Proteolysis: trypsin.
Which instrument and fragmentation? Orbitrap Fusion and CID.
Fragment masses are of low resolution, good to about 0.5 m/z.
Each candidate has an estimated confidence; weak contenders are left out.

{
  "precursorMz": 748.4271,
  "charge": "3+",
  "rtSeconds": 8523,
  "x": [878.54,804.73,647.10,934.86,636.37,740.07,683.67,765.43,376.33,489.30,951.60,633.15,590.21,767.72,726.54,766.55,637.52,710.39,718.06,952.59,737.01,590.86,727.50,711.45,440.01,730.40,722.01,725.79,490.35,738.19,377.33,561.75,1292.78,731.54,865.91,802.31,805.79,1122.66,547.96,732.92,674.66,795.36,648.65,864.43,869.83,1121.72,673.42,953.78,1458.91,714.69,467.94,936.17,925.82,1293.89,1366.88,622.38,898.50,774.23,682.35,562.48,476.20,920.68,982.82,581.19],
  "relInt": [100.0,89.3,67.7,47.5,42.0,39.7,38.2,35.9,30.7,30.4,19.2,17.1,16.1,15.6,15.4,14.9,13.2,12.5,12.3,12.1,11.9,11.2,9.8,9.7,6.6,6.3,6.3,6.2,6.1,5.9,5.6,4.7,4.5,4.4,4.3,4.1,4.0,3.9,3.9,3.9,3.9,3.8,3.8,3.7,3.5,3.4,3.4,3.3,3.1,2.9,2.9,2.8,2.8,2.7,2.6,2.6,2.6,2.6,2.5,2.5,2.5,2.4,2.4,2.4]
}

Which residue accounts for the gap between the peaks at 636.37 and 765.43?
The gap equals 129.06 and corresponds to glutamate (E), which has a residue mass of 129.04.

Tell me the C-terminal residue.
Lysine, i.e. K.

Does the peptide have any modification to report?
Yes. Modification entry: a TMT 6/10/11-plex tag on the N-terminus and a TMT 6/10/11-plex tag on K15.

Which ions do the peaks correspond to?
376.33: y1 +K[TMT6plex] | 489.30: y2 +I | 636.37: y3 +F | 765.43: y4 +E | 951.60: y5 +W | 1121.72: y7 +GL | 683.67: y9 2+ +PF | 767.72: y11 2+ +PA | 710.39: b4 | 1122.66: b8 | 590.21: b9 2+ +G | 1292.78: b10 +L | 647.10: b10 2+ | 740.07: b11 2+ +W | 804.73: b12 2+ +E | 934.86: b14 2+ +FI | 795.36: b12-H2O 2+ | 682.35: a4 | 377.33: y1 isotope | 490.35: y2 isotope | 637.52: y3 isotope | 766.55: y4 isotope | 952.59: y5 isotope | 1293.89: b10 isotope

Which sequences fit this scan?
[TMT6plex]-IHTEPAPFGLWEFIK[TMT6plex] - confident, 99%

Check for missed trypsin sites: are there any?
None were missed.